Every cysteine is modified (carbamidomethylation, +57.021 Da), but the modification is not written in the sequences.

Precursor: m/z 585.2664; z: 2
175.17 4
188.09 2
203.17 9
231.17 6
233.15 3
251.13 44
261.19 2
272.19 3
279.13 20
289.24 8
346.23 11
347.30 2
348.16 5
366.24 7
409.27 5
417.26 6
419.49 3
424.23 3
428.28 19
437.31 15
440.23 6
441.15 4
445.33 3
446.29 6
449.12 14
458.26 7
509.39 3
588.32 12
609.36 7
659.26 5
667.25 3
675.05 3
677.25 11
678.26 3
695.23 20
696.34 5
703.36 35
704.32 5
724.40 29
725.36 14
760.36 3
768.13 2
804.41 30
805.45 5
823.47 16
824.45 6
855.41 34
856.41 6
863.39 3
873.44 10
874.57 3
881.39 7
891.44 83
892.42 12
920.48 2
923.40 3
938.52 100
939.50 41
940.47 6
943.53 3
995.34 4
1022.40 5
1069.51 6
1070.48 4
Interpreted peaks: y1 175.17 | a2 251.13 | b2-H2O 261.19 | y2-NH3 272.19 | b2 279.13 | y2 289.24 | b3-H2O 348.16 | b3 366.24 | y7-H2O²⁺ 437.31 | y7²⁺ 446.29 | b4-H2O 449.12 | y3-NH3 458.26 | y4 588.32 | b6-H2O 677.25 | b6-H2O isotope 678.26 | b6 695.23 | b6 isotope 696.34 | y5 703.36 | y5 isotope 704.32 | y6 804.41 | y6 isotope 805.45 | b7-H2O 863.39 | y7-H2O 873.44 | y7-H2O isotope 874.57 | b7 881.39 | y7 891.44 | y7 isotope 892.42 | b8 995.34
Shortlist: {"DYSTDIWNR": "almost certain, 99%"}
Elemental formula: C51H72N14O18; Explained intensity: 50%; Backbone bonds with an ion: 7 of 8; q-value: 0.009; Protein match: Haloacid dehalogenase (B9G79_17295, A0A1Z3NCN5); Organism: Bdellovibrio bacteriovorus; Neutral mass: 1168.518 Da

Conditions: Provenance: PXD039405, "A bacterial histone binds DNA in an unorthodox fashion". Conditions of this sample: organism: Bdellovibrio bacteriovorus; material: cells; extract: sucrose gradient top fraction (soluble cytosolic proteins); method: LTQ Orbitrap Velos, CID, 120 min stepped gradient. The digesting enzyme was trypsin. Dissociation method: CID. Fragment m/z values are accurate only to about 0.5.